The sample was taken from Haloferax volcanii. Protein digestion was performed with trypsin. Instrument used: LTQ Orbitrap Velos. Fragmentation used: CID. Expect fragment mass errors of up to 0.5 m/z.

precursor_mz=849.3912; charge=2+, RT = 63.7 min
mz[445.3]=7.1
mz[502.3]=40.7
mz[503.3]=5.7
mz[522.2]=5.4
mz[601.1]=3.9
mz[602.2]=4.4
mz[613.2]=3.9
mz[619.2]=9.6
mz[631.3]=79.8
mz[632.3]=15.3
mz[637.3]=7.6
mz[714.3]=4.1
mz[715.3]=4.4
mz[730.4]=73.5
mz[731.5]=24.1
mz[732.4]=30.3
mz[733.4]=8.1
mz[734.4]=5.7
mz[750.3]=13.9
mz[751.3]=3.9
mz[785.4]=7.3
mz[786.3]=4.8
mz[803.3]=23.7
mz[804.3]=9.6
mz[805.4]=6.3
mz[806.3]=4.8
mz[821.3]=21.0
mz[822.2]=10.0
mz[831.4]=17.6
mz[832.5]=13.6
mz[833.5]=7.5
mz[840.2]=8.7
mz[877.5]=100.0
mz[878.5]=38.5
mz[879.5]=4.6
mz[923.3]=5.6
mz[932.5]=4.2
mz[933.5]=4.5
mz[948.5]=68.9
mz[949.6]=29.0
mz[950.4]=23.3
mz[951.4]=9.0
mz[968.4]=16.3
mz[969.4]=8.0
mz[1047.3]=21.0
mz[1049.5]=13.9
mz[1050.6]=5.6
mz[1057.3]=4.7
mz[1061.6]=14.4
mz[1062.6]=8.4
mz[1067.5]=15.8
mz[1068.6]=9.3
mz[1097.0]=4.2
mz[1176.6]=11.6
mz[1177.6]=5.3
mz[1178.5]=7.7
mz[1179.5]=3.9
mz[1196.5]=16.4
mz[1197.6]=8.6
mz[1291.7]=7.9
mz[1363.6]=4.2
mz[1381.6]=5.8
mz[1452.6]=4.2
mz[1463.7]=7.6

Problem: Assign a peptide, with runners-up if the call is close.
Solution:
1. SFGDDDLAFVEGGAAAR (confidence 99%)

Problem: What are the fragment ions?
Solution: 445.3 y5, 502.3 y6, 503.3 y6 iso1, 522.2 b5, 613.2 y7-H2O, 619.2 b6-H2O, 631.3 y7, 632.3 y7 iso1, 637.3 b6, 730.4 y8, 731.5 y8 iso1, 732.4 y15(2+) or b7-H2O, 750.3 b7, 751.3 b7 iso1, 803.3 b8-H2O, 804.3 b8-H2O iso1, 821.3 b8, 822.2 b8 iso1, 840.2 p-H2O(2+), 877.5 y9, 878.5 y9 iso1, 948.5 y10, 949.6 y10 iso1, 968.4 b9, 969.4 b9 iso1, 1049.5 b10-H2O, 1050.6 b10-H2O iso1, 1061.6 y11, 1062.6 y11 iso1, 1067.5 b10, 1068.6 b10 iso1, 1176.6 y12, 1177.6 y12 iso1, 1178.5 b11-H2O, 1179.5 b11-H2O iso1, 1196.5 b11, 1197.6 b11 iso1, 1291.7 y13, 1363.6 b14-H2O, 1381.6 b14, 1452.6 b15, 1463.7 y15

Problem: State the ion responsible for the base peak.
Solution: m/z: 877.5 | Ion: y9 | Description: the last 9 residues (FVEGGAAAR), charge 1+

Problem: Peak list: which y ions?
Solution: y5, y6, y7, y8, y9, y10, y11, y12, y13 and y15.

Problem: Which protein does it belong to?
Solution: Thermosome subunit 3 (cct3, Q9HHA2), residues 352 to 368.